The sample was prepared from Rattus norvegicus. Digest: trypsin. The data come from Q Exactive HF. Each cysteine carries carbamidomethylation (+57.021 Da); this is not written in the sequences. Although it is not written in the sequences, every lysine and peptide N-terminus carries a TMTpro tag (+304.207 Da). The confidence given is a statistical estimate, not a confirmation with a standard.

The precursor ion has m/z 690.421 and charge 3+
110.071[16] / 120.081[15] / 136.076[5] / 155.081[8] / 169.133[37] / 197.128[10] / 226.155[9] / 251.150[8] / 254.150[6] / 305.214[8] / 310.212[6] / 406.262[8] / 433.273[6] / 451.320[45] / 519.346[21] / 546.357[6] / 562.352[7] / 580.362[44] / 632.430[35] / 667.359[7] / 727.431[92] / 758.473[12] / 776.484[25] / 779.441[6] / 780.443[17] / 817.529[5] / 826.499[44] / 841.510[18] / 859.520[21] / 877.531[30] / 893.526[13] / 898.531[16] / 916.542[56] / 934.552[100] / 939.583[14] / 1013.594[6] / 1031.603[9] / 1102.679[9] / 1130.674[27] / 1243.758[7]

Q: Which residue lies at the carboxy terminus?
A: The residue is lysine (K).

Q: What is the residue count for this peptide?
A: Length: 14 residues.

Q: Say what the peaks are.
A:
  451.320 y1+ +K
  580.362 y2+ +E
  727.431 y3+ +F
  826.499 y4+ +V
  939.583 y5+ +L
  406.262 b1+ +T
  519.346 b2+ +I
  632.430 b3+ +L
  776.484 b5+ +GS
  877.531 b6+ +T
  934.552 b7+ +G
  1031.603 b8+ +P
  1130.674 b9+ +V
  1243.758 b10+ +L
  562.352 y2-H2O+
  758.473 b5-H2O+
  859.520 b6-H2O+
  916.542 b7-H2O+
  1013.594 b8-H2O+
  1102.679 a9+
  155.081 GP internal
  169.133 PV-CO internal
  197.128 PV internal
  254.150 GPV internal
  310.212 PVL internal
  120.081 imm F
  305.214 intact tag

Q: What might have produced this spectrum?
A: TILGSTGPVLVFEK
Confidence in the match: very high

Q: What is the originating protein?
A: Sodium-driven chloride bicarbonate exchanger (Slc4a10, Q80ZA5), residues 563 to 576 (other genes whose proteins hold it: 2).

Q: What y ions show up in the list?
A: y1, y2, y3, y4 and y5.

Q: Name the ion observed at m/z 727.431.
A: The identity of the m/z 727.431 peak is y3+: the last 3 residues (FEK), charge 1+.

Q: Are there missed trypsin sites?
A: The peptide contains none.